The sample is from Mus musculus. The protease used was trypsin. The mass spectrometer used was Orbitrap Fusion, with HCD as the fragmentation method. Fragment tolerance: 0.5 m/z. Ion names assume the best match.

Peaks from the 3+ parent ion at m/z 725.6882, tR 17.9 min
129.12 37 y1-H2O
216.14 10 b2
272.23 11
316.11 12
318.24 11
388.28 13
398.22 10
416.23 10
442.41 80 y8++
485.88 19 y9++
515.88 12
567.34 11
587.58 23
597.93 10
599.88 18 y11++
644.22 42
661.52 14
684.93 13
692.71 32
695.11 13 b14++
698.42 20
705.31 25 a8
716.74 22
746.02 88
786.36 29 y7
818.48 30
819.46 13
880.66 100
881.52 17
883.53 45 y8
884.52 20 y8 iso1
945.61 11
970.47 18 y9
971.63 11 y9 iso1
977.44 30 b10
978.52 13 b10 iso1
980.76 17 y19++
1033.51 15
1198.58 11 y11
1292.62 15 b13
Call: SKGSQGTSPFPMSPPSPDSRK - 90%
Modified residues: none | Calculated monoisotopic mass: 2174.0426 Da | Precursor mass error: +0.1 ppm | Intensity explained: 43% | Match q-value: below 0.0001 | From protein: Liprin-beta-1 (Ppfibp1, Q8C8U0) | Species: Mus musculus